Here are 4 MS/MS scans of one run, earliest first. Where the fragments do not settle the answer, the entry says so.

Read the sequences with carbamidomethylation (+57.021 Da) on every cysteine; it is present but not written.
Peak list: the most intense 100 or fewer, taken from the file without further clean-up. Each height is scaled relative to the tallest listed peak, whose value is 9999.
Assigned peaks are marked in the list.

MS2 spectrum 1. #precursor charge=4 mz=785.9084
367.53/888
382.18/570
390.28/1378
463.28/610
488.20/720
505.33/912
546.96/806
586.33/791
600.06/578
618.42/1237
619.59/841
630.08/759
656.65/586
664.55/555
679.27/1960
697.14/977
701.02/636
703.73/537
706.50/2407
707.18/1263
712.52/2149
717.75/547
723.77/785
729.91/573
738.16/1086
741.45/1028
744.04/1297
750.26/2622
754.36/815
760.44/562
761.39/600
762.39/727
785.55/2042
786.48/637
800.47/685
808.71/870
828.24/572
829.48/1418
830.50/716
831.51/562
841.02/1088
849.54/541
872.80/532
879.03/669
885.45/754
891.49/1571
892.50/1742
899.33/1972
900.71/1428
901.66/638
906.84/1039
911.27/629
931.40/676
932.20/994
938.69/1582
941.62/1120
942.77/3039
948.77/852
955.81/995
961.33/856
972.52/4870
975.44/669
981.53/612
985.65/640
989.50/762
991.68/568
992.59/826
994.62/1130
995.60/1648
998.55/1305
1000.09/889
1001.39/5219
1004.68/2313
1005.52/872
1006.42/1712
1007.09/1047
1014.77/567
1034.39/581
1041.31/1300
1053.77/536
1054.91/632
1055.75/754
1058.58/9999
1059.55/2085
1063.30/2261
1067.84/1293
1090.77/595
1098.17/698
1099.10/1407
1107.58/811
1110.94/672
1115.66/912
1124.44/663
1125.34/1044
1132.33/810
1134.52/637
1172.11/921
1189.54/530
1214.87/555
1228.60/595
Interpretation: unidentified

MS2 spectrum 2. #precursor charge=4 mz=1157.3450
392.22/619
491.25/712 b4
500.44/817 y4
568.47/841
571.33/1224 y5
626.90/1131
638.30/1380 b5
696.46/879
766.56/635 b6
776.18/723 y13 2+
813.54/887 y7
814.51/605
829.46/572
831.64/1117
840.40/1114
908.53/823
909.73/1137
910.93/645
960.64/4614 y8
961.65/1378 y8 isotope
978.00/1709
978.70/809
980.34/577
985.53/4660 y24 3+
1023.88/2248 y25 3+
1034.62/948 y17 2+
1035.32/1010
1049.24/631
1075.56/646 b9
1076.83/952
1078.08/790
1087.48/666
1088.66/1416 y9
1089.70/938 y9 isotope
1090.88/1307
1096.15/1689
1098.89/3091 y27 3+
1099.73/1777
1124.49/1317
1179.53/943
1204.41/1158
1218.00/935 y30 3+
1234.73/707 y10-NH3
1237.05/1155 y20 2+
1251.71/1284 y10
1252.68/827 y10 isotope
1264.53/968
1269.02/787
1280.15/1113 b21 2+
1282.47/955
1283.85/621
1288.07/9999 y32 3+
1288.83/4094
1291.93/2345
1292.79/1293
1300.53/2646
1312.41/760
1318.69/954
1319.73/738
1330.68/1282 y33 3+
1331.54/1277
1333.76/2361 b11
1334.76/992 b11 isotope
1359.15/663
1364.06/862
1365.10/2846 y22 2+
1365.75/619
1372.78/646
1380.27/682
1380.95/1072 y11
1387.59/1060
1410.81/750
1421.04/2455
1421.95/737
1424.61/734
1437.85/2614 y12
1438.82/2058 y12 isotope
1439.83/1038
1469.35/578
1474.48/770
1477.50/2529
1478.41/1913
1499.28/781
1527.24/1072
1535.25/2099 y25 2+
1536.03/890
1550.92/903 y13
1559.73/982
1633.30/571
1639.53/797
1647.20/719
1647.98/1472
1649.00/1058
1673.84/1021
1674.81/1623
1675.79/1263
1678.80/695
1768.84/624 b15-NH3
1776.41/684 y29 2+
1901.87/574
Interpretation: VFDEFKPLVEEPQNLIKQN(deam)CELFEQLGEYKFQNALLVR, probability 0.45 or VFDEFKPLVEEPQN(deam)LIKQNCELFEQLGEYKFQNALLVR, probability 0.15 or VFDEFKPLVEEPQNLIKQNCELFEQLGEYKFQN(deam)ALLVR, probability 0.10 or VFDEFKPLVEEPQNLIKQ(deam)NCELFEQLGEYKFQNALLVR, probability 0.10 or other, probability 0.20
The peaks do not settle the modification site.

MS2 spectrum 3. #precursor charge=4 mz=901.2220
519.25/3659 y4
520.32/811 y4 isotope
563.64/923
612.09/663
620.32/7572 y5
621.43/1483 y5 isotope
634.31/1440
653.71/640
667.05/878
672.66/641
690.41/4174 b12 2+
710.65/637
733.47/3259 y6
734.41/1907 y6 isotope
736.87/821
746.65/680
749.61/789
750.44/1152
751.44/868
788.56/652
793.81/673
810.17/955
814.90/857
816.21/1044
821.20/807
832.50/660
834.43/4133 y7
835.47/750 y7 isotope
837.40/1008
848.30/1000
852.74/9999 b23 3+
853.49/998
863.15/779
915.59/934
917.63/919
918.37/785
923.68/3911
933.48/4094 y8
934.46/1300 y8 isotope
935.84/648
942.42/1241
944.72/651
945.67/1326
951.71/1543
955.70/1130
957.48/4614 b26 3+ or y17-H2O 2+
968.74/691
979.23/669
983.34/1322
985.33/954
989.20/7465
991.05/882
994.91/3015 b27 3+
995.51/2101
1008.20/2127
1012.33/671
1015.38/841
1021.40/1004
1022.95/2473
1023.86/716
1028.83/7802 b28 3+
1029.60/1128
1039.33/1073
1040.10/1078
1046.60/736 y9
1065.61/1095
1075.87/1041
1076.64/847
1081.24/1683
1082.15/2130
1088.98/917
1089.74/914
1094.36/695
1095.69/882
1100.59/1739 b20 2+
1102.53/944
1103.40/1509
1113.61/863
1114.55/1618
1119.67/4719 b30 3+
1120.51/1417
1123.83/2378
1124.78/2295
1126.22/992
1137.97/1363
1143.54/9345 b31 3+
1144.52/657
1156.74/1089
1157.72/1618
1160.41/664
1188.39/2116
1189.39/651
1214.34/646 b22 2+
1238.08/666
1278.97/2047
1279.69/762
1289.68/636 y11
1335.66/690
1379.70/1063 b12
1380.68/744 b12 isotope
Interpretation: S(fo)GNTFRPEVHLLPPPSEELALNELVTLTCLAR, probability 0.50 or SGNT(fo)FRPEVHLLPPPSEELALNELVTLTCLAR, probability 0.20 or (fo)-SGNTFRPEVHLLPPPSEELALNELVTLTCLAR, probability 0.10 or other, probability 0.20
The peaks do not settle the modification site.

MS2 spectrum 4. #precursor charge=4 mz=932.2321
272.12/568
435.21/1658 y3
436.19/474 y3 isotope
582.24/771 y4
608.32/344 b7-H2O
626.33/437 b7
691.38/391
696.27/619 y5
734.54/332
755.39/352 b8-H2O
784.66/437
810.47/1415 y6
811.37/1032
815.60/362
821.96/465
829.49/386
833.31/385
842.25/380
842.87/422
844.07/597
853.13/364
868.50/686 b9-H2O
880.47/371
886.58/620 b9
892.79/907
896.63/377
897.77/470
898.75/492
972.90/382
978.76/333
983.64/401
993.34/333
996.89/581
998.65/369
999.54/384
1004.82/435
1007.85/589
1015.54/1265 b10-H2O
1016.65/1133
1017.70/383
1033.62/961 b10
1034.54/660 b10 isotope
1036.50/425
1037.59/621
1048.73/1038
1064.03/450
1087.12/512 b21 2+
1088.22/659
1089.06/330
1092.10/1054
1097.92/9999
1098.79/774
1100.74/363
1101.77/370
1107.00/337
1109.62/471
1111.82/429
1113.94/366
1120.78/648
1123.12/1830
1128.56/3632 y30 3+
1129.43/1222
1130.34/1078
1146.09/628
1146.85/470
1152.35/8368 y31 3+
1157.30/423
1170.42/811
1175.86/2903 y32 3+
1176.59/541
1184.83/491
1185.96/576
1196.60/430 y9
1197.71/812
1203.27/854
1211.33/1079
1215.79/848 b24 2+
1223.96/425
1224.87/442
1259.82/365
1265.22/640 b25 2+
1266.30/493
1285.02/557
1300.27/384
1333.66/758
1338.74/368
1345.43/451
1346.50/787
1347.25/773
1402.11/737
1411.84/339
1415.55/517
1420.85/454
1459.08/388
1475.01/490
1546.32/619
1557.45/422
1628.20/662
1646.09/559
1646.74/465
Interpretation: TVAAPSVFIFPPSDEQLKSGTASVVCLLNNFYPR with an M+1 precursor, probability 0.80 or other, probability 0.20

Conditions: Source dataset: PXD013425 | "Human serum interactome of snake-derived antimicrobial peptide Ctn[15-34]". The biological material was derived from Homo sapiens. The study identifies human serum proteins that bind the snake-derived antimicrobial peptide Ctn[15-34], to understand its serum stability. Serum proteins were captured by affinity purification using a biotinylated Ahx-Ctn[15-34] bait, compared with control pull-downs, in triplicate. Proteins were cut into peptides with trypsin. Acquisition: CID on LTQ Orbitrap Velos. Fragment tolerance: 0.5 m/z.